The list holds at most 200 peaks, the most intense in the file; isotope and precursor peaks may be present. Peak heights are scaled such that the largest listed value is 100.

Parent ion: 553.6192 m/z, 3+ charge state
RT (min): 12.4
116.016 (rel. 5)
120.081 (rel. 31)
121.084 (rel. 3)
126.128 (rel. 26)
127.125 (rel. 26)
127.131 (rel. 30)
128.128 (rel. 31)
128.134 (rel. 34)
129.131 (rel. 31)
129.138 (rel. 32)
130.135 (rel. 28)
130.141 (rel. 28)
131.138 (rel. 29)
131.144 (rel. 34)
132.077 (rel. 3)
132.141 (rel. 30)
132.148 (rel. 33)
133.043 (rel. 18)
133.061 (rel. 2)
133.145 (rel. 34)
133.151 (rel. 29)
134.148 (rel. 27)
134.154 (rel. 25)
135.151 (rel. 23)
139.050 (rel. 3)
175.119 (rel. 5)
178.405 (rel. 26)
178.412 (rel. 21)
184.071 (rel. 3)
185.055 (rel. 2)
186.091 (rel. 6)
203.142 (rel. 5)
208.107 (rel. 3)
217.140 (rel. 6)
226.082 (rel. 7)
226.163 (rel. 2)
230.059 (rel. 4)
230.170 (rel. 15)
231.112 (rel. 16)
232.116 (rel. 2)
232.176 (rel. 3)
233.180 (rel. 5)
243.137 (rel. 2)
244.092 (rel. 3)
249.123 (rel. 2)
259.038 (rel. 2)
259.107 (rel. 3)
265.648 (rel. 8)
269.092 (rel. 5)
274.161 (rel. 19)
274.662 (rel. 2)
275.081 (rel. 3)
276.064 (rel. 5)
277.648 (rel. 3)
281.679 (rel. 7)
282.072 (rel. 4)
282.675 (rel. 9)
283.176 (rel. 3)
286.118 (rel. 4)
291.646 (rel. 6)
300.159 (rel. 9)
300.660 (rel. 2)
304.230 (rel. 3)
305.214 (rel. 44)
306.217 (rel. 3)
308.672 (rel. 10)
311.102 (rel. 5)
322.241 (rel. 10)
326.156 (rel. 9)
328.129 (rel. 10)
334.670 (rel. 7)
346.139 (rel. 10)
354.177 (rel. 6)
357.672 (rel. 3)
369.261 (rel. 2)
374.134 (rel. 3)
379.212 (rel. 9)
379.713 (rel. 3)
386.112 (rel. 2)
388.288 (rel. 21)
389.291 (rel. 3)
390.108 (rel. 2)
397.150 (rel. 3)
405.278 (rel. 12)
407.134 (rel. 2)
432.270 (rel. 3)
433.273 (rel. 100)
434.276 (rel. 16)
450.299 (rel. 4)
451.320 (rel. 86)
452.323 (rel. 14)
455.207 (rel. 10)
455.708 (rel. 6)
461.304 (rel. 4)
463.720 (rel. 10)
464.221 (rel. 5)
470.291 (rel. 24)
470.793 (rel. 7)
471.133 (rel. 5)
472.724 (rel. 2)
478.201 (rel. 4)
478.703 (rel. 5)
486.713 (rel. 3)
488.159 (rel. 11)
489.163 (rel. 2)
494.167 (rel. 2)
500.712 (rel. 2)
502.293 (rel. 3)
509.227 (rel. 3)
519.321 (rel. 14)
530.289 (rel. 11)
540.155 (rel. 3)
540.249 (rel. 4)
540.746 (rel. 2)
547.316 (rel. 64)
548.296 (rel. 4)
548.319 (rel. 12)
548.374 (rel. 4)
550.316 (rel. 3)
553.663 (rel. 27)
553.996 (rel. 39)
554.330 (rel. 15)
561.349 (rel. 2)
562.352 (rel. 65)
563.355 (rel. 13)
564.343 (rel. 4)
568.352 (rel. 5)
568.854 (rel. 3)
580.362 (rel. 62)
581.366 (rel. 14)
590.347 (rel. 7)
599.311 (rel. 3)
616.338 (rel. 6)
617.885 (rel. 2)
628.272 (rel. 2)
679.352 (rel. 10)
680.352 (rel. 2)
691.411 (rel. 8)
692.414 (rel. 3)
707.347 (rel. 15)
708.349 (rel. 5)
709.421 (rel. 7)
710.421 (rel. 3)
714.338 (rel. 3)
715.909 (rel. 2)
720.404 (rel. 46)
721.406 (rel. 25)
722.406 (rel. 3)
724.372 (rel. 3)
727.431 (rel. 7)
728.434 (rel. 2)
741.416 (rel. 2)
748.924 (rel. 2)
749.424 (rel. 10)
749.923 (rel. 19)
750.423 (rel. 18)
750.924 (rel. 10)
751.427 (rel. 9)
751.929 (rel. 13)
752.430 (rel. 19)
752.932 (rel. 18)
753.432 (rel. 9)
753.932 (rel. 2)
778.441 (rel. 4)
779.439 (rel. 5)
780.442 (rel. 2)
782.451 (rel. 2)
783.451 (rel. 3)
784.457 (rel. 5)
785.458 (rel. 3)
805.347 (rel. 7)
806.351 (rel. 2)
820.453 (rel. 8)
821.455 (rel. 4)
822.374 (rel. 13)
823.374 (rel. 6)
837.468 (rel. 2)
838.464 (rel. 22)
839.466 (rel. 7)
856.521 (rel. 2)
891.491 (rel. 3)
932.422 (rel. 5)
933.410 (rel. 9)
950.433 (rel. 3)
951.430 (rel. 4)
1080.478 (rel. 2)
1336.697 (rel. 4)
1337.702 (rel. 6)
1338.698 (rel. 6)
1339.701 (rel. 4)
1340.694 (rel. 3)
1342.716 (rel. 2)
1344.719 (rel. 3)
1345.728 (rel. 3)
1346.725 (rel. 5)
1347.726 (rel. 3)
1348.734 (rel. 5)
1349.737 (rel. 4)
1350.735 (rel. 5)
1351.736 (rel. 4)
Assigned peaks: 451.320 (y1); 226.163 (y1^2); 562.352 (y2); 281.679 (y2^2); 709.421 (y3); 433.273 (b1); 547.316 (b2); 707.347 (b3); 822.374 (b4); 950.433 (b5); 691.411 (y3-H2O); 820.453 (y4-NH3); 530.289 (b2-NH3); 805.347 (b4-NH3); 932.422 (b5-H2O); 933.410 (b5-NH3); 1080.478 (b6-NH3); 405.278 (a1); 519.321 (a2); 679.352 (a3); 390.108 (internal NC(cam)D); 120.081 (immonium F); 133.043 (immonium C(cam)); 305.214 (cleaved tag); 126.128 (reporter); 127.125 (reporter); 127.131 (reporter); 128.128 (reporter); 128.134 (reporter); 129.131 (reporter); 129.138 (reporter); 130.135 (reporter); 130.141 (reporter); 131.138 (reporter); 131.144 (reporter); 132.141 (reporter); 132.148 (reporter); 133.145 (reporter); 133.151 (reporter); 134.148 (reporter); 134.154 (reporter); 135.151 (reporter); 121.084 (immonium F isotope); 306.217 (cleaved tag isotope); 434.276 (b1 isotope); 452.323 (y1 isotope); 548.319 (b2 isotope); 563.355 (y2 isotope); 680.352 (a3 isotope); 692.414 (y3-H2O isotope); 708.349 (b3 isotope); 710.421 (y3 isotope); 806.351 (b4-NH3 isotope); 821.455 (y4-NH3 isotope); 823.374 (b4 isotope); 951.430 (b5 isotope)
Candidate: (tmtpro)-QNC(cam)DQFE(-h2o)K(tmtpro)
Certainty: possible, 50%
Neutral mass: 1657.836 Da

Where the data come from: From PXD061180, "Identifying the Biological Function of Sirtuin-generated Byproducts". Taxon: Homo sapiens. Experimental condition: strain: HCT116; material: cell lysate; extract: soluble fraction after 48-58 °C heat gradient; multiplexed treatments: water control, O-acetyl-ADP-ribose, ADP-ribose, nicotinamide, NAD, AMP (1 mM each). Protease for the digest: trypsin. Acquired on Orbitrap Fusion Lumos with HCD.